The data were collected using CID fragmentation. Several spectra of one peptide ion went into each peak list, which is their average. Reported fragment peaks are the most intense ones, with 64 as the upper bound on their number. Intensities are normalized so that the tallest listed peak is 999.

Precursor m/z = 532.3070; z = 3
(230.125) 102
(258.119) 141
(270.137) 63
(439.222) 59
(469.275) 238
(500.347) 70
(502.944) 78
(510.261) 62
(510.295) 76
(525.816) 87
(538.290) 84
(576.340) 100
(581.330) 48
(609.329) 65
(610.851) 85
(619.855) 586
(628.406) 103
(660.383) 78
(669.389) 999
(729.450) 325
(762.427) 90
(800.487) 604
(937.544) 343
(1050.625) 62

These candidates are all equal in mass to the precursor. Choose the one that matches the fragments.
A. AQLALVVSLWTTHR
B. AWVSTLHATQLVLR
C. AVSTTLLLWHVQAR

B; AWVSTLHATQLVLR.

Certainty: near certain, 99%
Ion assignments: 230.125 a2 | 258.119 b2 | 439.222 int. STLH | 469.275 y8++ | 500.347 y4 | 525.816 y9++ | 576.340 y10++ | 610.851 y11-H2O++ | 619.855 y11++ | 628.406 y5 | 660.383 y12-H2O++ | 669.389 y12++ | 729.450 y6 | 762.427 y13++ | 800.487 y7 | 937.544 y8 | 1050.625 y9